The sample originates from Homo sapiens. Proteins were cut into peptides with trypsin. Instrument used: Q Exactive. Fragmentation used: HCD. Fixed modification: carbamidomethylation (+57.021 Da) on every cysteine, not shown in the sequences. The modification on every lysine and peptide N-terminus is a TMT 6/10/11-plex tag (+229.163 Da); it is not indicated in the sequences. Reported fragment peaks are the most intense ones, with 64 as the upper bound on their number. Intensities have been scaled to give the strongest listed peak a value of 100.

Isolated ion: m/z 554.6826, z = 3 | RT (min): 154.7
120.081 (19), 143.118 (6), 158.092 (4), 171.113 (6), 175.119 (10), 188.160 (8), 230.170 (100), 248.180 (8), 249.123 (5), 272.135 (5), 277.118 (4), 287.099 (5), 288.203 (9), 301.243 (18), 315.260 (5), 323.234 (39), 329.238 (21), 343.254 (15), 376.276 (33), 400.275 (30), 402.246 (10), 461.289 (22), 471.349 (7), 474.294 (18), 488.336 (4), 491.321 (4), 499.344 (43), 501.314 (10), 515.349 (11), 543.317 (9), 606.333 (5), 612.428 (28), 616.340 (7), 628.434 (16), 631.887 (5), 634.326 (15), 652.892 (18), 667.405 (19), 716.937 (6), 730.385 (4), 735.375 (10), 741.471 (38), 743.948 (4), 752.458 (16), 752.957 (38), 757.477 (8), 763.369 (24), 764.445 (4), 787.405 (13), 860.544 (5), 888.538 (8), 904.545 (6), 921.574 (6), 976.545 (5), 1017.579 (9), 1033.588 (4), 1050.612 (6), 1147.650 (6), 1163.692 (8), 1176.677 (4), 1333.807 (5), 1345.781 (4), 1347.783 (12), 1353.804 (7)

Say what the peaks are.
376.28: y1, 323.23: y3 2+, 921.57: y5, 461.29: y5 2+, 1050.61: y6, 1163.69: y7, 631.89: y8 2+, 1333.81: y9, 667.41: y9 2+, 329.24: b1, 400.28: b2, 499.34: b3, 612.43: b4, 741.47: b5, 888.54: b6, 1017.58: b7, 515.35: y2-NH3, 628.43: y3-NH3, 757.48: y4-NH3, 904.55: y5-NH3, 1033.59: y6-NH3, 301.24: a1, 471.35: a3, 860.54: a6, 143.12: internal AV-CO, 171.11: internal AV, 249.12: internal EF-CO, 277.12: internal EF, 120.08: Imm-F, 230.17: whole tag

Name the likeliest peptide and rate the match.
VAVLEFELRK (99%)

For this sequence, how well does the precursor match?
Expected m/z 554.6833; deviation -1.3 ppm.

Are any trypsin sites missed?
1 skipped, after R9.

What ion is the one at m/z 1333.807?
At m/z 1333.807 the ion is y9, which denotes the last 9 residues (AVLEFELRK), charge 1+.

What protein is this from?
RAB11-binding protein RELCH (RELCH, Q9P260), residues 204 to 213.